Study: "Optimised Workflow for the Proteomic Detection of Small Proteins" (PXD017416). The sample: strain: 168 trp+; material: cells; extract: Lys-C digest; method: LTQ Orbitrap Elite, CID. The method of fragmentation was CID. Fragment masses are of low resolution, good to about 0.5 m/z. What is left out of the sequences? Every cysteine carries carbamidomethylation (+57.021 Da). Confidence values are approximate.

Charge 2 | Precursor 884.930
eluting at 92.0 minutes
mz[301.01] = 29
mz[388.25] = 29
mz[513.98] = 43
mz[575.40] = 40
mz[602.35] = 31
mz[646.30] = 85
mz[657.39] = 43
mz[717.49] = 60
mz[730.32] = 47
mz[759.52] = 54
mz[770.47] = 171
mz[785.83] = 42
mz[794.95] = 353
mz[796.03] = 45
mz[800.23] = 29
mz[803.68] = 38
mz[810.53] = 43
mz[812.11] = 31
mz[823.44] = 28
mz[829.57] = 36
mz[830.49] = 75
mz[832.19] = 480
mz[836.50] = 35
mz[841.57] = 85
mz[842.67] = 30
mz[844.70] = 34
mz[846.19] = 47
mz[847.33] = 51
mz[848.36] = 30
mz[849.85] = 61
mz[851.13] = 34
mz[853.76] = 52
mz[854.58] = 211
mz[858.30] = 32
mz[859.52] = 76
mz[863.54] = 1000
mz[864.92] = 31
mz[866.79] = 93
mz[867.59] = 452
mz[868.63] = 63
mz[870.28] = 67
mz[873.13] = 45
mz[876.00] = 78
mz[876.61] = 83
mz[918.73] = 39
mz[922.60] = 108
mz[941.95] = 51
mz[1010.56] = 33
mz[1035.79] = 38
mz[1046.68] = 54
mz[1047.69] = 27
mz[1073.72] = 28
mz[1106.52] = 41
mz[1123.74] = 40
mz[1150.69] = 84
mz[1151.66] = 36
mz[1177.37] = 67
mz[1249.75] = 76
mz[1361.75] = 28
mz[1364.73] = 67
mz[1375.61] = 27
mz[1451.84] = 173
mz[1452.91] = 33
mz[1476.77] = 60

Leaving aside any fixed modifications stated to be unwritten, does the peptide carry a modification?
Yes (carbamylation on the N-terminus).

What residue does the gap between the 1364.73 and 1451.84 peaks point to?
Subtraction gives 87.11, which matches the residue mass of serine (S) (87.03).

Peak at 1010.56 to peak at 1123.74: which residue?
The peaks are 113.18 apart, matching leucine or isoleucine (L/I) with residue mass 113.08.

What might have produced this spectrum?
(carb)-HHSDVDIYIAALDEK
Est. probability: 0.90

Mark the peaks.
ion	m/z
y(14)(2+)	794.95
y(13)	1451.84
y(8)	922.60
y(6)	646.30
y(10)	1150.69
p-18(2+)	876.00
y(11)	1249.75
y(12)	1364.73
y(7)	759.52
b(7)	847.33
b(9)	1123.74
y(5)	575.40
y(9)	1035.79
b(7)-18	829.57
y(10) 13C	1151.66
b(8)	1010.56
y(13) 13C	1452.91
b(7) 13C	848.36

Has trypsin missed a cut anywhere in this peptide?
None were missed.

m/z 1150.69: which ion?
The peak at m/z 1150.69 belongs to y(10), i.e. the last 10 residues (DIYIAALDEK), charge 1+.